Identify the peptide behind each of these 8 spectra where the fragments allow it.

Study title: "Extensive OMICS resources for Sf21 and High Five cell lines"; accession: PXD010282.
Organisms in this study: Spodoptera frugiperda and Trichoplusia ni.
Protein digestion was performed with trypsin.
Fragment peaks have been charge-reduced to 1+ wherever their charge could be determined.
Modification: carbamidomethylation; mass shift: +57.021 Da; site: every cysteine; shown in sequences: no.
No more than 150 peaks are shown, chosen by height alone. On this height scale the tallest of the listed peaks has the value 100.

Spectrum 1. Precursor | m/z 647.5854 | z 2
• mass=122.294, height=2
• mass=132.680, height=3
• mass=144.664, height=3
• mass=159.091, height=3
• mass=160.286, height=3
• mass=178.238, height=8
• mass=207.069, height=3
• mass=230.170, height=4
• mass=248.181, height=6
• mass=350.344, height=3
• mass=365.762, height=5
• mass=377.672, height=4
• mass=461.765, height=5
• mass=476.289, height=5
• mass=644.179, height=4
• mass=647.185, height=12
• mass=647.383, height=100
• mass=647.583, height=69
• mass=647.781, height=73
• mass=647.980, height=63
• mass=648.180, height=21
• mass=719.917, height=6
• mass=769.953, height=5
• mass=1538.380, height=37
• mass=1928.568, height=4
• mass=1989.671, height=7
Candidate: no reliable match

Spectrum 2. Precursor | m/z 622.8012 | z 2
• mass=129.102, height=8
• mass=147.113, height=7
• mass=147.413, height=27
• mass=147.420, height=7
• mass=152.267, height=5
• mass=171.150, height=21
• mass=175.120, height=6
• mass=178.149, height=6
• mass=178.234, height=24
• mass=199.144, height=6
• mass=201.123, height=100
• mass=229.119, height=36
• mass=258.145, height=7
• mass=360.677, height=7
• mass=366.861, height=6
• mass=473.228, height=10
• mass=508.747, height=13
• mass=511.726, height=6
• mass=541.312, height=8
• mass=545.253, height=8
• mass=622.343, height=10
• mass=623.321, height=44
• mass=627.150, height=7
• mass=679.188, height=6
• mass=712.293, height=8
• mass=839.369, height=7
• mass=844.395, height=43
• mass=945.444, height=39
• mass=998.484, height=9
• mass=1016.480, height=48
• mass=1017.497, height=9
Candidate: DIATGMDHVSAK 90%
Chemical formula: C51H85N15O19S
Bond coverage: 5 of 11
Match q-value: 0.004
Fragment assignments:
147.113	y1+
541.312	y5+
844.395	y8+
945.444	y9+
473.228	y9++
1016.480	y10+
508.747	y10++
229.119	b2+
129.102	y1-H2O+
998.484	y10-H2O+
201.123	a2+
258.145	int VSA

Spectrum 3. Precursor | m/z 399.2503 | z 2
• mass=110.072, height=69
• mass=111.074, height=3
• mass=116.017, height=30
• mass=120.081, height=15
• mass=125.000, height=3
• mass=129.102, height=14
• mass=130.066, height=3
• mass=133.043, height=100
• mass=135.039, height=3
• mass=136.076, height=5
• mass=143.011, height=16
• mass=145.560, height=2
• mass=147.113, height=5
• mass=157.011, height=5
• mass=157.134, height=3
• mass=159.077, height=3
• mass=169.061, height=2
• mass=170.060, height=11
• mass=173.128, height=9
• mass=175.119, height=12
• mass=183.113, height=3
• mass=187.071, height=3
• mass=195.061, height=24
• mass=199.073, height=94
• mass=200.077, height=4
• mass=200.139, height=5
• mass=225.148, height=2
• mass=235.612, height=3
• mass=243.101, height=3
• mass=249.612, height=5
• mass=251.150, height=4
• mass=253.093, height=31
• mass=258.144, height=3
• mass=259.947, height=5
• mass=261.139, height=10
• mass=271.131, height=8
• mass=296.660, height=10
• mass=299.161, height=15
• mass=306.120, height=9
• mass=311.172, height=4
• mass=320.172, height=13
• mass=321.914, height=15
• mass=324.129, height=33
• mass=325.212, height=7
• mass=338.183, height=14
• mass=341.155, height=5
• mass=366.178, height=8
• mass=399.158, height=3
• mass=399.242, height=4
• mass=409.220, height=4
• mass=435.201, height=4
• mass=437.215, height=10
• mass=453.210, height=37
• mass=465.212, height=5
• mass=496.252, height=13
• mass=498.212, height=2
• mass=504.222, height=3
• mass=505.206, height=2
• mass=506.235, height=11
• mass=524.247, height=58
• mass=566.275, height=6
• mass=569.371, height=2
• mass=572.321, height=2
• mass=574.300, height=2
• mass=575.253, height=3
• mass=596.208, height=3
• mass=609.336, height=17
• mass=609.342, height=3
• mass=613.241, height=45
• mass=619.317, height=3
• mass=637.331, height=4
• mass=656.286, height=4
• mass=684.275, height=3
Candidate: unknown

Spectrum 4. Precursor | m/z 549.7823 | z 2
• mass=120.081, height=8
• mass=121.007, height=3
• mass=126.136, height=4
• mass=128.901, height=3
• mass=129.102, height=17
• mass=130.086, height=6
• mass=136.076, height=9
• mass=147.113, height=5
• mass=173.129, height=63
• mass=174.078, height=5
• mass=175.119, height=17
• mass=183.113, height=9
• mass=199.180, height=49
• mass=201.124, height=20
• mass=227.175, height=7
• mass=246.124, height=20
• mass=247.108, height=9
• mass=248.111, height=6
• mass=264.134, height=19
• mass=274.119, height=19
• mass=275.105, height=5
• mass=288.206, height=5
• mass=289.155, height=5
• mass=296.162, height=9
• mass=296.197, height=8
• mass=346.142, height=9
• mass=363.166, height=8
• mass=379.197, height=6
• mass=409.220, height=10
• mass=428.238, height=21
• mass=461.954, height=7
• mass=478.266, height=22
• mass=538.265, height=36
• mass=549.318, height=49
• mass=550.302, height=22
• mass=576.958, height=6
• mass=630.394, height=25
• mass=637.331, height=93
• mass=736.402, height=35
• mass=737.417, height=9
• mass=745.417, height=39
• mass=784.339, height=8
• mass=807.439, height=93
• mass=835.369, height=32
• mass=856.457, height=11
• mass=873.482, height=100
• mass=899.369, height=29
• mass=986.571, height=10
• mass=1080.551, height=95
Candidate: QYAVVESFR 98%
Chemical formula: C50H75N13O15
Bond coverage: 6 of 8
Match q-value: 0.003
Protein match: alpha-1,2-Mannosidase (LOC113493937, A0A7E5VHH2)
Fragment assignments:
175.119	y1+
409.220	y3+
538.265	y4+
637.331	y5+
736.402	y6+
807.439	y7+
363.166	b3+
274.119	b2-H2O+
275.105	b2-NH3+
346.142	b3-NH3+
264.134	a2+
120.081	imm(F)
136.076	imm(Y)

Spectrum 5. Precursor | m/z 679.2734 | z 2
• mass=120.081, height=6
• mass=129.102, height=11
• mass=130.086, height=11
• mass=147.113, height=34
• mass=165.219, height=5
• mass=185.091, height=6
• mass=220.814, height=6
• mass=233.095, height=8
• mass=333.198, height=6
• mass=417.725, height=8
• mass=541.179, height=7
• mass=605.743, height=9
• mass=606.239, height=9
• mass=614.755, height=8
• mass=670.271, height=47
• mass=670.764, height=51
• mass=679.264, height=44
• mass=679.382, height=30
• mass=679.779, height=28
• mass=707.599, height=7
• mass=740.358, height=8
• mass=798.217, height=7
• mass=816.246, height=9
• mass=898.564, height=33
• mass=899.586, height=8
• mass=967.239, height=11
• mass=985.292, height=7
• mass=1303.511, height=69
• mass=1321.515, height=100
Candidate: none found

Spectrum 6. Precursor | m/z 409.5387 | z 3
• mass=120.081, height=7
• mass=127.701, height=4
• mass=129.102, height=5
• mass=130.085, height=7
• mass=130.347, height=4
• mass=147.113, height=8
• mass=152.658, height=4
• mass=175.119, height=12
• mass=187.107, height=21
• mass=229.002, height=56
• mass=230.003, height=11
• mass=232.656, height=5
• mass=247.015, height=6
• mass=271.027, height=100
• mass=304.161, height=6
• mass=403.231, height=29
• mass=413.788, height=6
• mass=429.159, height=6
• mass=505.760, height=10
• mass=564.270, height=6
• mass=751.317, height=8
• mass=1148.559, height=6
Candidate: not identified

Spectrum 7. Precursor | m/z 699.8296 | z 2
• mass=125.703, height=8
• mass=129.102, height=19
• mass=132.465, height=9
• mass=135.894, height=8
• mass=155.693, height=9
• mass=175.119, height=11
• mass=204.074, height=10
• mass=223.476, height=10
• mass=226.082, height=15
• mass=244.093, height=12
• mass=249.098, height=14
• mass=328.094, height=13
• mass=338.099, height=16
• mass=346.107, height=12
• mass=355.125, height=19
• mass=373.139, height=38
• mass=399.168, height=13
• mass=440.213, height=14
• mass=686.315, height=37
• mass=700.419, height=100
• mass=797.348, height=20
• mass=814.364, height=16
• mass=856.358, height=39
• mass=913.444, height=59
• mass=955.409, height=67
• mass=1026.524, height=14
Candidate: ENEIVQFNYDK 98%
Chemical formula: C62H91N15O22
Bond coverage: 5 of 10
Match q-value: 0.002
Protein match: Biotin--protein ligase (LOC113499624, A0A7E5W5K2)
Fragment assignments:
686.315	y5+
814.364	y6+
913.444	y7+
1026.524	y8+
244.093	b2+
373.139	b3+
129.102	y1-H2O+
797.348	y6-NH3+
226.082	b2-H2O+
355.125	b3-H2O+

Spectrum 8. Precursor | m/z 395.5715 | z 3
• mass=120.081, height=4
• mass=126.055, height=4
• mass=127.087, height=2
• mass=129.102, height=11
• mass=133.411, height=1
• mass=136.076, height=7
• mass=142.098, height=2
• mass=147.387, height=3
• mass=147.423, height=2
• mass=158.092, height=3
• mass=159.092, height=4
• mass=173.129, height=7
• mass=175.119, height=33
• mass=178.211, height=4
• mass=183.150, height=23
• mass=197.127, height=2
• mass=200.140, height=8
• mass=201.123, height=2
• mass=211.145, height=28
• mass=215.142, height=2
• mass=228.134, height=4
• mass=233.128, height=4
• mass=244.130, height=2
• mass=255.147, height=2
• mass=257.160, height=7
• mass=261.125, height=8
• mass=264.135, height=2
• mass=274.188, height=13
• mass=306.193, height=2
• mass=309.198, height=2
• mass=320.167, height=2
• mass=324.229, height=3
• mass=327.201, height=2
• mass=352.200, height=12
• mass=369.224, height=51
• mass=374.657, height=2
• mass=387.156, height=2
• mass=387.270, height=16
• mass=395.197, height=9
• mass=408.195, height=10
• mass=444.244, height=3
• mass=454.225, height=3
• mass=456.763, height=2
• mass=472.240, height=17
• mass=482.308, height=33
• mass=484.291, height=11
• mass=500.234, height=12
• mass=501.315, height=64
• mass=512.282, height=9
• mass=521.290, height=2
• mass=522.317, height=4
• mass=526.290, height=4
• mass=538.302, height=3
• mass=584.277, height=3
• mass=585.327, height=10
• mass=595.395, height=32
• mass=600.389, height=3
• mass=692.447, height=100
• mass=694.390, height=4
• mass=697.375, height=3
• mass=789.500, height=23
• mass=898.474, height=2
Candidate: IKDDLVNIVR 98%
Chemical formula: C52H93N15O16
Bond coverage: 6 of 9
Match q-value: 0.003
Protein match: DNA 5'-3' helicase (LOC113500578, A0A7E5W9A2)
Fragment assignments:
175.119	y1+
274.188	y2+
387.270	y3+
501.315	y4+
600.389	y5+
472.240	b4+
585.327	b5+
158.092	y1-NH3+
257.160	y2-NH3+
484.291	y4-NH3+
454.225	b4-H2O+
444.244	a4+
327.201	int LVN